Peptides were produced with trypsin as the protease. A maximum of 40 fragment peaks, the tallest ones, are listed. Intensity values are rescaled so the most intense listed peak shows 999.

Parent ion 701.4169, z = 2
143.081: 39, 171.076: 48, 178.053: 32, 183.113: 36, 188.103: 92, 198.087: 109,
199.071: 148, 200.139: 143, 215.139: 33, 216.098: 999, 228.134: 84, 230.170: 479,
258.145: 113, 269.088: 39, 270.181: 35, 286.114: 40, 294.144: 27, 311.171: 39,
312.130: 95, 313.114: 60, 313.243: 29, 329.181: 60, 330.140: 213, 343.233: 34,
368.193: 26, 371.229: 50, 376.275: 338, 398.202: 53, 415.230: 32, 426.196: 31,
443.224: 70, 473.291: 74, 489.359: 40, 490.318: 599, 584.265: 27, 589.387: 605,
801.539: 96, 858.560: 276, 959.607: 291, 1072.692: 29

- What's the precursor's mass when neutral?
  With 1.00728 as the proton mass, (m/z − 1.00728) × 2 = 1400.819 Da.

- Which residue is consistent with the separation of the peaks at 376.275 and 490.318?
  Observed 114.043, residue mass 114.043, matched to asparagine (N).

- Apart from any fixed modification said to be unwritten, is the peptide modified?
  Yes, namely a TMT 6/10/11-plex tag on K11.

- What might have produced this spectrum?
  NTNITGVIVNK[TMT6plex] (0.99)

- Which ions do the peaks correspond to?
  188.103 = a2 | 198.087 = b2-H2O | 199.071 = b2-NH3 | 200.139 = internal NI-CO | 215.139 = internal IT | 216.098 = b2 | 228.134 = internal NI | 230.170 = intact tag | 258.145 = internal TGV | 270.181 = internal GVI | 311.171 = internal TNI-H2O | 312.130 = b3-H2O | 313.114 = b3-NH3 | 329.181 = internal TNI | 330.140 = b3 | 371.229 = internal ITGV | 376.275 = y1 | 415.230 = a4 | 426.196 = b4-NH3 | 443.224 = b4 | 473.291 = y2-NH3 | 490.318 = y2 | 584.265 = b6-NH3 | 589.387 = y3 | 801.539 = y5 | 858.560 = y6 | 959.607 = y7 | 1072.692 = y8

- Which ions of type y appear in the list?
  y1, y2, y3, y5, y6, y7 and y8.